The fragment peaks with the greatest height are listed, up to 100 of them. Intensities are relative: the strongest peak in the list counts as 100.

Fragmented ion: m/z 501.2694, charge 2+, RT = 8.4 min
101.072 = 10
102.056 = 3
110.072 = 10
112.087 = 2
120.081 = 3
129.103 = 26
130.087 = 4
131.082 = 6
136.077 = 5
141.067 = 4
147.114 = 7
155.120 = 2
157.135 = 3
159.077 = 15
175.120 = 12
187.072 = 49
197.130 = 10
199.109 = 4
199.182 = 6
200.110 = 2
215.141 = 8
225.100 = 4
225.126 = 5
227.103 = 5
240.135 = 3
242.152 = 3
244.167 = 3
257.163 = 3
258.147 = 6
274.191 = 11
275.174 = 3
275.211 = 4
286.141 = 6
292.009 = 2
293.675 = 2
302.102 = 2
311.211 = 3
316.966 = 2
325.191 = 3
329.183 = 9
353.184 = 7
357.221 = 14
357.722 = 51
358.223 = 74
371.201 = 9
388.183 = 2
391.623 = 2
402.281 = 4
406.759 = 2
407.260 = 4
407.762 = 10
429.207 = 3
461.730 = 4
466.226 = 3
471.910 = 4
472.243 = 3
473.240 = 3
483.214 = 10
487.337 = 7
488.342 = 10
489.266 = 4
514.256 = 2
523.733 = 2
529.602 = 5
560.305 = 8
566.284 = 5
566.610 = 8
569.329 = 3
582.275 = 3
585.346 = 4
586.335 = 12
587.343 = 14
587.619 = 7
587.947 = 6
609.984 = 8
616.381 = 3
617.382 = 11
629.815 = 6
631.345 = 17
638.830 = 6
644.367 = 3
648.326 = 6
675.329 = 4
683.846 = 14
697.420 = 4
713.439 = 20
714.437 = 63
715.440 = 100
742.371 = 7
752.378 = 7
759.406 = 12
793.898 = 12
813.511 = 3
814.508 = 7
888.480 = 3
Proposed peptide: ELQAADVQK
Estimated confidence: 90%
Modifications: none; Formula: C42H72N12O16; Monoisotopic mass: 1000.5189 Da; Mass error: +5.3 ppm; Matched intensity: 15%; Bonds covered: 6 of 8; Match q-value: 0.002; Organism: Acididesulfobacillus acetoxydans
Annotated peaks:
101.072 → imm(Q)
102.056 → a1
129.103 → y1-H2O
130.087 → y1-NH3
147.114 → y1
215.141 → a2
225.126 → b2-H2O
257.163 → y2-H2O
258.147 → y2-NH3
275.174 → y2
353.184 → b3-H2O
371.201 → y7-H2O++
472.243 → y4-NH3
489.266 → y4
560.305 → y5
631.345 → y6
759.406 → y7

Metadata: Source species: Acididesulfobacillus acetoxydans. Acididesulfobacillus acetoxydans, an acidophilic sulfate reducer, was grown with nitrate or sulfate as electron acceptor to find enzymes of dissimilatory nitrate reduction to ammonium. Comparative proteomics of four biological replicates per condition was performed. Peptides were generated by digestion with trypsin. Instrument: Orbitrap Exploris 480, HCD.